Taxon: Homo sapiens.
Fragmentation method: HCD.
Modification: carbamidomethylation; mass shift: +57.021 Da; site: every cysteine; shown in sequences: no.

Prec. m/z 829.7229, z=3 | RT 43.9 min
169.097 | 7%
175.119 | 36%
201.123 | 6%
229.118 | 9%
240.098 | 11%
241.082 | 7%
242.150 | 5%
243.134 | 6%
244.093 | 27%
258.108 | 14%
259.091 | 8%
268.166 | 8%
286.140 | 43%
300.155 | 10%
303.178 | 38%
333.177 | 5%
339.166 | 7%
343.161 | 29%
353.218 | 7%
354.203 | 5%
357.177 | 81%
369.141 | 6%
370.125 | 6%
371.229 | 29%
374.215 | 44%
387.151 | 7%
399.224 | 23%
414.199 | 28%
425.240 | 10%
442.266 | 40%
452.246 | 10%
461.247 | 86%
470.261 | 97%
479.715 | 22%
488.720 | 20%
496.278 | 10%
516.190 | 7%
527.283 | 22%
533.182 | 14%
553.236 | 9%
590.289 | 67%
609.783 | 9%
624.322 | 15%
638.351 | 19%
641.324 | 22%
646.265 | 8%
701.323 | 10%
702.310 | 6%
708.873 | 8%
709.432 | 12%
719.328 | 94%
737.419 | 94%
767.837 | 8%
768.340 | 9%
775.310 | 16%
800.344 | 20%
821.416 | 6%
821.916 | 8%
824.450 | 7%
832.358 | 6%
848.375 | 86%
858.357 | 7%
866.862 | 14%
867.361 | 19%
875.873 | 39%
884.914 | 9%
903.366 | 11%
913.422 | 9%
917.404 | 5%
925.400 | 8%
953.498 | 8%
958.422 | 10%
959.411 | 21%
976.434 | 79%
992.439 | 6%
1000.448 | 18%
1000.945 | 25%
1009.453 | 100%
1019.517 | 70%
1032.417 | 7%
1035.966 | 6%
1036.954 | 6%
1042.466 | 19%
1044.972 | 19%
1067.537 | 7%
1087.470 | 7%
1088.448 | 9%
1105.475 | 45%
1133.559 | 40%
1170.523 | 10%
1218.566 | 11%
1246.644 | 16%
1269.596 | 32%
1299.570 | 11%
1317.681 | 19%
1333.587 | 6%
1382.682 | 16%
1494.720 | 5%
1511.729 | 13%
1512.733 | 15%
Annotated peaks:
y1: 175.119
y2: 303.178
y3: 374.215
y4: 461.247
y5: 590.289
y6: 719.328
y7: 848.375
y8: 976.434
y8^2: 488.720
y9: 1105.475
y9^2: 553.236
y10: 1218.566
y10^2: 609.783
y11: 1333.587
y13^2: 767.837
y14^2: 832.358
y15^2: 875.873
y16^2: 925.400
y18^2: 1009.453
y19^2: 1044.972
b2: 229.118
b3: 286.140
b4: 399.224
b5: 470.261
b7: 638.351
b8: 737.419
b9: 824.450
b10: 953.498
b11: 1067.537
b13: 1269.596
b14: 1382.682
b15: 1511.729
y6-H2O: 701.323
y6-NH3: 702.310
y8-H2O: 958.422
y8-NH3: 959.411
y8-H2O^2: 479.715
y9-H2O: 1087.470
y9-NH3: 1088.448
y15-H2O^2: 866.862
y15-NH3^2: 867.361
y18-H2O^2: 1000.448
y18-NH3^2: 1000.945
y19-H2O^2: 1035.966
b5-H2O: 452.246
a2: 201.123
a4: 371.229
a5: 442.266
int(AP): 169.097
int(EQ-H2O): 240.098
int(EE-H2O): 241.082
int(GLA): 242.150
int(LE): 243.134
int(EN): 244.093
int(EQ): 258.108
int(EE): 259.091
int(PAV): 268.166
int(LAPA): 353.218
int(DGLA): 357.177
int(EQE-H2O): 369.141
int(EQE): 387.151
y13^2 M+1: 768.340
b15 M+1: 1512.733
Top candidate: LDGLAPAVSENSDLEQEEESAQR
Confidence in the match: 0.99
Formula: C101H163N29O44
Matched intensity: 76%
Taxon: Homo sapiens
Residues whose order the peaks leave open: L1-D2, P6-A7